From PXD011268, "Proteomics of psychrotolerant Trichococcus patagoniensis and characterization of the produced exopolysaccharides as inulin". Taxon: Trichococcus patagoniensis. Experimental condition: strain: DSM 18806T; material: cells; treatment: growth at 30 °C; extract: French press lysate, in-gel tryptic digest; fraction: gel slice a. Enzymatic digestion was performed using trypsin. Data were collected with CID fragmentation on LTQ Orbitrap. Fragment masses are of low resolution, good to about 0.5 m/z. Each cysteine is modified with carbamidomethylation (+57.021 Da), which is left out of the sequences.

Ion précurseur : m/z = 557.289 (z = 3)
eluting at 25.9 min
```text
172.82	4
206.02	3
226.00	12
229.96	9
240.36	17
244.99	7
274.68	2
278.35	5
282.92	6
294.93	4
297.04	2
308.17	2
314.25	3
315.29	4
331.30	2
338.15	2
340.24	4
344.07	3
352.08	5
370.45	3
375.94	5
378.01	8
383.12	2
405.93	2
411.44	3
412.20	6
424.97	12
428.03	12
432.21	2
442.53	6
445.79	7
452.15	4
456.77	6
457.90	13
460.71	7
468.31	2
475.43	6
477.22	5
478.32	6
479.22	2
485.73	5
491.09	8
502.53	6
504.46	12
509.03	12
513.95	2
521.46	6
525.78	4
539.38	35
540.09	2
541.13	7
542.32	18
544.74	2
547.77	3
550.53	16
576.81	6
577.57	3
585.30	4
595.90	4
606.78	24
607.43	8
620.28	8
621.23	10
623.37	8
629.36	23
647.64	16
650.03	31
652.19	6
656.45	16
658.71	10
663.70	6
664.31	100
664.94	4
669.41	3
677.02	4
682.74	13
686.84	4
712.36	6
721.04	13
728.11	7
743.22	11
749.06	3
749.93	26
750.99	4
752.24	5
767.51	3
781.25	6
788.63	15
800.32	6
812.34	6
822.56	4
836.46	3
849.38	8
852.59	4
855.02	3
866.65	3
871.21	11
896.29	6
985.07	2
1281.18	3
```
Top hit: DGGIDPVIGRDSEIAR (99%)
Chemical formula: C69H116N22O26
Matched intensity: 27%
Bond coverage: 7 of 15
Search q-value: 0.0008
Order not shown by the fragments: D1-G3, P6-V7, G9-R10, D11-E13, I14-R16
Fragment ions: 509.03 (y9++), 606.78 (y11++ +PV), 664.31 (y12++ +D), 721.04 (y13++ +I), 229.96 (b3 +DGG), 767.51 (b8), 491.09 (b10++ +GR), 656.45 (b13++ +DSE), 539.38 (b11-H2O++)